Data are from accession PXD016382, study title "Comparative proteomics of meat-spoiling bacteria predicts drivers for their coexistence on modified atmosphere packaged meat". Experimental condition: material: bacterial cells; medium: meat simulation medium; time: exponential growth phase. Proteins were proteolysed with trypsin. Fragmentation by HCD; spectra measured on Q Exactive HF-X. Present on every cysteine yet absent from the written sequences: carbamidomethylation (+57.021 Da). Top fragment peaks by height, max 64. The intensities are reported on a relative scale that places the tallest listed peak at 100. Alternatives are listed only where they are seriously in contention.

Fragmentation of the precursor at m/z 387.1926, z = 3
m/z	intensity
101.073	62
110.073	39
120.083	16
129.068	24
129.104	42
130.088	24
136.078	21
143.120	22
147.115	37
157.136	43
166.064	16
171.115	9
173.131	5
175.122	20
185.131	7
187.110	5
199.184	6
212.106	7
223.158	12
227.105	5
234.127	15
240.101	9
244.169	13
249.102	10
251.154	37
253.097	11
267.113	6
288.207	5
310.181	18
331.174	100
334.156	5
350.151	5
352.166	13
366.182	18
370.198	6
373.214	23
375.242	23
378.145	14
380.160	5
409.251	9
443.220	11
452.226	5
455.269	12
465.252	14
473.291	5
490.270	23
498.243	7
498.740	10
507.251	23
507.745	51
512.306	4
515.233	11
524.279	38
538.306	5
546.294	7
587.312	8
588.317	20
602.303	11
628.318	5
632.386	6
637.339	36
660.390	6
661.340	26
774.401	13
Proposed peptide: GAQEHFDSIR [0.99]
Elemental formula: C49H74N16O17; Theoretical neutral mass: 1158.5418 Da; Species: Brochothrix thermosphacta; Observed mass: 1158.556 Da; Stretches of unproven order: G1-A2
Ion assignments: 175.122 = y1+ +R; 288.207 = y2+ +I; 375.242 = y3+ +S; 490.270 = y4+ +D; 637.339 = y5+ +F; 774.401 = y6+ +H; 452.226 = y7++ +E; 129.068 = b2+ +GA; 443.220 = y7-H2O++; 507.251 = y8-H2O++; 507.745 = y8-NH3++; 240.101 = b3-NH3+; 101.073 = a2+; 110.073 = Imm-H; 120.083 = Imm-F